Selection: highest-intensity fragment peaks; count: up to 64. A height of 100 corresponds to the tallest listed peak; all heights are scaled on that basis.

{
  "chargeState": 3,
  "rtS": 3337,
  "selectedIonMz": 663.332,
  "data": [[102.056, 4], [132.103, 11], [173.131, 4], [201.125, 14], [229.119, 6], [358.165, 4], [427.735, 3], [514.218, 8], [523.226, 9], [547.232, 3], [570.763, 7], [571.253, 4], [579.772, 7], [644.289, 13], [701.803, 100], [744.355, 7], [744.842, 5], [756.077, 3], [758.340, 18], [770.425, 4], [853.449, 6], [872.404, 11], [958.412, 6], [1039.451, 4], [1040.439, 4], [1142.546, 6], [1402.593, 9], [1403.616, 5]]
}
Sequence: MVRHGDMMSIEDIIDIL (very high, 99%)
Molecular formula: C84H142N22O27S3; Monoisotopic mass: 1986.9577 Da; Intensity explained: 82%; Bond coverage: 8 of 16; Neutral mass: 1986.974 Da; Specificity: one end was not made by the enzyme; Order taken from the database: M1-M8, I14-D15
Matched peaks: b12^2 at 701.803; b13^2 at 758.340; SI internal at 201.125; b11^2 at 644.289; b15^2 at 872.404; y1 at 132.103; b12 at 1402.593; b9^2 at 523.226; b9-H2O^2 at 514.218; b10^2 at 579.772; b10-H2O^2 at 570.763; DI internal at 229.119; b8 at 958.412; SI-CO internal at 173.131; b10-NH3^2 at 571.253; IED internal at 358.165; immonium E at 102.056

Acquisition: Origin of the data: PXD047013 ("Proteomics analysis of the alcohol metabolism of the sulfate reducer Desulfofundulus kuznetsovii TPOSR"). The sample derives from Desulfofundulus sp. TPOSR. Recorded for this sample: strain: TPOSR (DSM 110707); genome: GCF_011393055.1; material: cells; time: mid-exponential phase. Protein cleavage by trypsin. Fragmentation: HCD; instrument: Orbitrap Exploris 480.